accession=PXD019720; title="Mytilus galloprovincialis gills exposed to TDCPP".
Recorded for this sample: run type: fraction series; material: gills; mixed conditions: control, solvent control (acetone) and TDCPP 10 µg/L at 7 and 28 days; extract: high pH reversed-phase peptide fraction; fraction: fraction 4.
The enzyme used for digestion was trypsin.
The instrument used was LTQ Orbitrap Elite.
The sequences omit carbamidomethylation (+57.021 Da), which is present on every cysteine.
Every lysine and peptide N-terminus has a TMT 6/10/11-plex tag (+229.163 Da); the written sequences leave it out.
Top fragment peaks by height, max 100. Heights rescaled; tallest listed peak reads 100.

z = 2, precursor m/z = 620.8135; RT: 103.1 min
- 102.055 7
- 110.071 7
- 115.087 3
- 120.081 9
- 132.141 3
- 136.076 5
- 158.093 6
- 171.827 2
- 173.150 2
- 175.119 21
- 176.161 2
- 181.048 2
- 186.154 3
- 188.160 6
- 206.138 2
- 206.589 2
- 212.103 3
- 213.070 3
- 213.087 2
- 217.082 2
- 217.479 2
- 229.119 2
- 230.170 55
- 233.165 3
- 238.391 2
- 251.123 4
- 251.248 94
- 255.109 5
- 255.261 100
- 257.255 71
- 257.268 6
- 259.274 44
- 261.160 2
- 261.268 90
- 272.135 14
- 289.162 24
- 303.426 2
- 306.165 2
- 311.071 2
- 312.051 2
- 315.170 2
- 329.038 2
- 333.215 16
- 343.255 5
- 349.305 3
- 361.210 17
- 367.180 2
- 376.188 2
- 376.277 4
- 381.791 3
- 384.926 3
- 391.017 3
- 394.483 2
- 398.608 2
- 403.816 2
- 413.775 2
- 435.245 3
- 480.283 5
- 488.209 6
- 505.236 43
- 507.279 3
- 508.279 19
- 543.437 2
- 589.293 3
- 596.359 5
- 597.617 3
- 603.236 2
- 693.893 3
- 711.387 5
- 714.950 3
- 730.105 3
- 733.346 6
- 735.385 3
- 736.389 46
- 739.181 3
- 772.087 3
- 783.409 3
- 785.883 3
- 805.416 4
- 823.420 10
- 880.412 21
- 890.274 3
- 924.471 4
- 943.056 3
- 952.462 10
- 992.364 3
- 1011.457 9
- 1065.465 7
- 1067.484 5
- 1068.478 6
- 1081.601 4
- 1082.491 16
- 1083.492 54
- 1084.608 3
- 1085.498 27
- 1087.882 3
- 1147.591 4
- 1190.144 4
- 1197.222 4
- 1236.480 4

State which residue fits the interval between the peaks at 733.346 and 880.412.
The step is 147.066; phenylalanine (F) has residue mass 147.068 and matches it.

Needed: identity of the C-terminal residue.
Arginine, symbol R.

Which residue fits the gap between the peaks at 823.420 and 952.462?
The observed gap, 129.042, agrees with the residue mass of glutamate (E), 129.043.

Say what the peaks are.
imm(E) 102.055 | imm(F) 120.081 | y(1)-NH3 158.093 | y(1) 175.119 | tag ion 230.170 | y(2)-NH3 272.135 | y(2) 289.162 | a(1) 333.215 | b(1) 361.210 | y(6)²⁺ 367.180 | int. FLD 376.188 | a(2) 480.283 | y(4)-NH3 488.209 | y(4) 505.236 | b(2) 508.279 | y(5)-NH3 603.236 | y(6) 733.346 | b(4) 736.389 | b(5)-H2O 805.416 | b(5) 823.420 | y(7) 880.412 | a(6) 924.471 | b(6) 952.462

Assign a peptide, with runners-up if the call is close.
MFLDSENR
Conf.: 99%
Could also be: nothing close

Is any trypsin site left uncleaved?
Count: 0.

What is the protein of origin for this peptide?
Mitochondria-eating protein (MGAL_10B062351, A0A8B6E8G2), residues 163 to 170.

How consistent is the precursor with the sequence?
The calculated m/z equals 620.8133; accordingly, the error equals +0.3 ppm.

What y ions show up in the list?
y1, y2, y4, y6 and y7.